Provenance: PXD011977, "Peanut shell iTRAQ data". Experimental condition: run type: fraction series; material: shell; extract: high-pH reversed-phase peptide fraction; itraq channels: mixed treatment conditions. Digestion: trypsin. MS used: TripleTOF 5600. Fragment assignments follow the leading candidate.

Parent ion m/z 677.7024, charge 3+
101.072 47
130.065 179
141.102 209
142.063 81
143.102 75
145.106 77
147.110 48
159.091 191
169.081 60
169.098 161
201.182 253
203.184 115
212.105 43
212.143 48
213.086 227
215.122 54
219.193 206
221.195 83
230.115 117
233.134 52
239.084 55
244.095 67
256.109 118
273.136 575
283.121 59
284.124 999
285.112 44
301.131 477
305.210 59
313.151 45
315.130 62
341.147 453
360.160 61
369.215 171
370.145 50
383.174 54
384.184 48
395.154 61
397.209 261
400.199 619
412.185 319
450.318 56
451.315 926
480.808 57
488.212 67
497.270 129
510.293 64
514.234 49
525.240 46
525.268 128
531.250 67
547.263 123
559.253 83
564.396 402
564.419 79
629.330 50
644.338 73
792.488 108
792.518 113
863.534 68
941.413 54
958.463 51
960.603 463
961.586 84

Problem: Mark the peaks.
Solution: 451.315 (y(1) +K[+304.2054]); 564.396 (y(2) +I); 792.518 (y(4) +DL); 863.534 (y(5) +A); 960.603 (y(6) +P); 480.808 (y(6)^2); 301.131 (b(2) +NW); 400.199 (b(3) +V); 547.263 (b(4) +F); 283.121 (b(2)-H2O); 383.174 (b(3)-NH3); 941.413 (b(8)-NH3); 273.136 (a(2)); 141.102 (internal-PA-CO); 169.098 (internal-PA); 213.086 (internal-PD); 244.095 (internal-DQ); 284.124 (internal-PAD); 315.130 (internal-DQA); 341.147 (internal-PDQ); 397.209 (internal-LPAD); 412.185 (internal-PDQA); 488.212 (internal-FPDQ); 510.293 (internal-PADLI); 525.268 (internal-PDQAL); 101.072 (immonium Q); 159.091 (immonium W)

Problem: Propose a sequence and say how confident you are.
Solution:
- NWVFPDQALPADLIK[+304.2054] | 0.99

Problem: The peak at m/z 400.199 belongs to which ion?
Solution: It is b(3) at m/z 400.199: the first 3 residues (NWV), charge 1+.

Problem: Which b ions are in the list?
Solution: b2, b3 and b4.

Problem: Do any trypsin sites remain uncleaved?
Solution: Count: 0.

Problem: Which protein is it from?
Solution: Lipoxygenase (Ahy_A09g045487, A0A445BMH5), residues 602 to 616 (not unique: other genes encoding it, 3).